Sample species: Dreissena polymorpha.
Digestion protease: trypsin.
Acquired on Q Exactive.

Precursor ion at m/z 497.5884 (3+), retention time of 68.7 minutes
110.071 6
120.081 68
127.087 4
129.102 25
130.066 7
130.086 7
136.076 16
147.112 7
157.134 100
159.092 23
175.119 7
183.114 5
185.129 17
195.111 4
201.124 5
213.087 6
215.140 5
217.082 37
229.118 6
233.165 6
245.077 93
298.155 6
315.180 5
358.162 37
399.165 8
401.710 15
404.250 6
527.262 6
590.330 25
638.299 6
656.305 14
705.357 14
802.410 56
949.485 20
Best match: ALDELFPDWKEK
Chance of being right: 99%
Elemental formula: C70H103N15O21; Monoisotopic mass: 1489.7453 Da; Precursor mass error: -1.3 ppm; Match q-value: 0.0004; Organism: Dreissena polymorpha; Order not fixed by the main ion series: A1-L2, D3-L5, K10-E11
Fragment ions:
110.071 6 unassigned
120.081 68 F immonium
127.087 4 unassigned
129.102 25 y1-H2O
130.066 7 y2-NH3++
130.086 7 y1-NH3
136.076 16 unassigned
147.112 7 y1
157.134 100 a2
159.092 23 W immonium
175.119 7 unassigned
183.114 5 unassigned
185.129 17 b2
195.111 4 unassigned
201.124 5 int(LD-CO)
213.087 6 int(PD)
215.140 5 unassigned
217.082 37 int(DE-CO)
229.118 6 int(LD)
233.165 6 unassigned
245.077 93 int(DE)
298.155 6 unassigned
315.180 5 int(WK)
358.162 37 int(LDE)
399.165 8 int(PDW)
401.710 15 y6++
404.250 6 y3
527.262 6 int(PDWK)
590.330 25 y4
638.299 6 unassigned
656.305 14 int(PDWKE)
705.357 14 y5
802.410 56 y6
949.485 20 y7